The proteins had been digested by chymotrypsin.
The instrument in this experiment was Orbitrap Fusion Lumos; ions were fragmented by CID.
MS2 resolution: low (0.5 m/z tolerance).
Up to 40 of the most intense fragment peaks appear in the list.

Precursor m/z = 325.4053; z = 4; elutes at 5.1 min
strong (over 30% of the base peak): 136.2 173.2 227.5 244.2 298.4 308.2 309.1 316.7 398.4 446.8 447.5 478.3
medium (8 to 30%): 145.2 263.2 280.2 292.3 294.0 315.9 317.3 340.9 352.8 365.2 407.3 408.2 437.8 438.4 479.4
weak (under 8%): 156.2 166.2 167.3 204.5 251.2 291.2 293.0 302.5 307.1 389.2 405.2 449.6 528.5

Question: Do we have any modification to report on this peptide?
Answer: No, nothing to report.

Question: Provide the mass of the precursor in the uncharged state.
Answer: Applying (m/z − 1.00728) × 4 yields 1297.592 Da.

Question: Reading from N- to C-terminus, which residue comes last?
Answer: Histidine, written H.

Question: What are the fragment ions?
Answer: 156.2 y1+, 340.9 y5++, 227.5 y5+++, 398.4 y6++, 446.8 y7++, 298.4 y7+++, 528.5 y8++, 352.8 y8+++, 244.2 b2+, 407.3 b3+, 437.8 y7-H2O++, 136.2 imm Y

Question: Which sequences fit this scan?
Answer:
  SRYPDHMKQH | confident